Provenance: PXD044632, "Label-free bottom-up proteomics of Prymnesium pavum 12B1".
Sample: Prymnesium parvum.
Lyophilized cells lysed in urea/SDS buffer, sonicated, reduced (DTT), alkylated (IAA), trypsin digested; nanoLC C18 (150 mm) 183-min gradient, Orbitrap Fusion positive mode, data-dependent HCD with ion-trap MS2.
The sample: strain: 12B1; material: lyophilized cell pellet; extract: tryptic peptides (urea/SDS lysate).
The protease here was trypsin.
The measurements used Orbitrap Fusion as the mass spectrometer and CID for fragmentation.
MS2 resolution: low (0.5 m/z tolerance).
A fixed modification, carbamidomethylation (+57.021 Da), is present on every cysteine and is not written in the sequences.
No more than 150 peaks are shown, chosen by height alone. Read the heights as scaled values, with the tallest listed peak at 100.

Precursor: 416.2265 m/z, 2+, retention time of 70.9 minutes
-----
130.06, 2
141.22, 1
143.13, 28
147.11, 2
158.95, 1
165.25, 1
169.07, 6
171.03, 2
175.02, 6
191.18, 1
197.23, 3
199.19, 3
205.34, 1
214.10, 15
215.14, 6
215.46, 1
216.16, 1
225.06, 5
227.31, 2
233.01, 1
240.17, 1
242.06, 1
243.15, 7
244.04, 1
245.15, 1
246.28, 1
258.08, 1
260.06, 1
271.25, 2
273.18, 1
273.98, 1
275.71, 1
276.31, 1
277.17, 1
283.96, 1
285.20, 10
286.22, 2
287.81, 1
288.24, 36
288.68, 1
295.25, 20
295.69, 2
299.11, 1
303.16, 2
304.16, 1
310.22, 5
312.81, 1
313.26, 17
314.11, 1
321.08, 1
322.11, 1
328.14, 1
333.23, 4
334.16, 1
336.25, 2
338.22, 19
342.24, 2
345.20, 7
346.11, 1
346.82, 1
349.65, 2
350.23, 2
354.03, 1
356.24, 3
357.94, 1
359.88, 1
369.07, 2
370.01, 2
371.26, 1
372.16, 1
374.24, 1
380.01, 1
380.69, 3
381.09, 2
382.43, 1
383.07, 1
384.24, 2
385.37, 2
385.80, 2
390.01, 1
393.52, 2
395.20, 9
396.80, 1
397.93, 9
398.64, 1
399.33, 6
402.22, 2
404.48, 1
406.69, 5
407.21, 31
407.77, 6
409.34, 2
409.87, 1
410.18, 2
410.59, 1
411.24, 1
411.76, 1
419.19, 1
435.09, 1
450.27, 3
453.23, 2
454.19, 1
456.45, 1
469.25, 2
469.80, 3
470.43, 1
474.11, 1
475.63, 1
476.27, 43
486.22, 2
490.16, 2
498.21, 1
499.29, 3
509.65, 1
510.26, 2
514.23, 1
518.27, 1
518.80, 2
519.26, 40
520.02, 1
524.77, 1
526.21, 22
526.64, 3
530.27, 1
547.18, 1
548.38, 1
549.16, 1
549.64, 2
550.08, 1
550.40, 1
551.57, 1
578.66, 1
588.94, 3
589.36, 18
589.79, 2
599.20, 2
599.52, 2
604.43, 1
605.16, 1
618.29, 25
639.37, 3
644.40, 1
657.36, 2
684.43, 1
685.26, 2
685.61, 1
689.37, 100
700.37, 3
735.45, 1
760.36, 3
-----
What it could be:
1. AAAVWWK (confidence 99%)
Chemical formula: C42H58N10O8
Calculated monoisotopic mass: 830.4439 Da
Precursor mass error: -6.6 ppm
Intensity explained: 45%
From protein: Beta-glucosidase (AB1Y20_022941, A0AB34JE33)
Position in protein: 694-700
Neutral mass: 830.438 Da
Stretches of unproven order: none
Ion assignments:
143.13: b2
214.10: b3
285.20: a4
295.25: b4-H2O
313.26: b4
333.23: y2
345.20: y5++
380.69: y6++
407.21: p-H2O++
499.29: b5
519.26: y3
618.29: y4
685.26: b6
689.37: y5
760.36: y6